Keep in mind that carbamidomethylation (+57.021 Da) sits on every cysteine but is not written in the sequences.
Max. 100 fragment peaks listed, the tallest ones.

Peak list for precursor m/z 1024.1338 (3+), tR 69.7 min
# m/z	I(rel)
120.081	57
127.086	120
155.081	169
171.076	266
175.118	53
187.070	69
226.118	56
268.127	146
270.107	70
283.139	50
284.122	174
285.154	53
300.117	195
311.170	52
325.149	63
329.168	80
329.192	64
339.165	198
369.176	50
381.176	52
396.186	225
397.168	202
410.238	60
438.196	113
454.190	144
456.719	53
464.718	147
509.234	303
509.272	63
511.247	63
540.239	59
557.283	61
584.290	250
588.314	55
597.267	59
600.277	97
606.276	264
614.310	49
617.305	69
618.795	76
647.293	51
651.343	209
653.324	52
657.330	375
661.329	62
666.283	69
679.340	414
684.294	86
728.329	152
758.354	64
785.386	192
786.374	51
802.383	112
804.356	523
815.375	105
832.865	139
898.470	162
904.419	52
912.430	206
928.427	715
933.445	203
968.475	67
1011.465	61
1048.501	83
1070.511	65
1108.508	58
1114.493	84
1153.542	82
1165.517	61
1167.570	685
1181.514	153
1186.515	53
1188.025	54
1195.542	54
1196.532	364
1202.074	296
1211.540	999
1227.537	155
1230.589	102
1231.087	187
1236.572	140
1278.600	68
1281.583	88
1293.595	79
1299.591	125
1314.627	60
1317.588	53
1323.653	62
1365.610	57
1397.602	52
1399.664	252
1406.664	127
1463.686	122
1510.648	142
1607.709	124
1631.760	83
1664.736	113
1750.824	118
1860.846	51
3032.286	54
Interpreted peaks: 1211.540 y_13; 928.427 y_10; 804.356 y_17++; 679.340 b_8; 1196.532 y_25++; 509.234 int P[+15.9949]GPP[+15.9949]GA; 606.276 y_13++; 396.186 int P[+15.9949]GPQ; 651.343 a_8; 397.168 int PP[+15.9949]GE; 339.165 int PP[+15.9949]GA; 300.117 int P[+15.9949]GE; 284.122 int GEP; 464.718 y_10++; 268.127 int P[+15.9949]GP; 454.190 int P[+15.9949]GEPG; 1510.648 y_16; 832.865 y_18++; 1406.664 b_15; 1607.709 y_17; 1463.686 b_16; 1664.736 y_18; 438.196 int P[+15.9949]GPP[+15.9949]G; 815.375 y_9; 600.277 int P[+15.9949]GPQGF; 1114.493 y_12; 1278.600 b_14; 758.354 y_8; 329.192 y_3; 325.149 int GPP[+15.9949]G; 661.329 b_8-H2O; 557.283 y_5; 597.267 y_13-H2O++; 120.081 F immonium; 1365.610 y_29++; 1188.025 y_25-NH3++; 175.118 y_1; 1397.602 y_15; 381.176 int P[+15.9949]GPP[+15.9949]; 283.139 int GPQ; 614.310 y_6
Candidates: {"GLP[+15.9949]GPP[+15.9949]GAP[+15.9949]GPQGFQGPP[+15.9949]GEPGEP[+15.9949]GGSGPMGPR": "toss-up"}
Precursor neutral mass: 3069.380 Da

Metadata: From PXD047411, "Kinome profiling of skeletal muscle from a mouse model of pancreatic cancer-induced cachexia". Source organism: Mus musculus. The sample: strain: C57BL/6J; material: quadriceps muscle; extract: multiplexed kinase inhibitor bead enrichment. Enzyme used for proteolysis: trypsin. MS instrument: Q Exactive HF | fragmentation: HCD.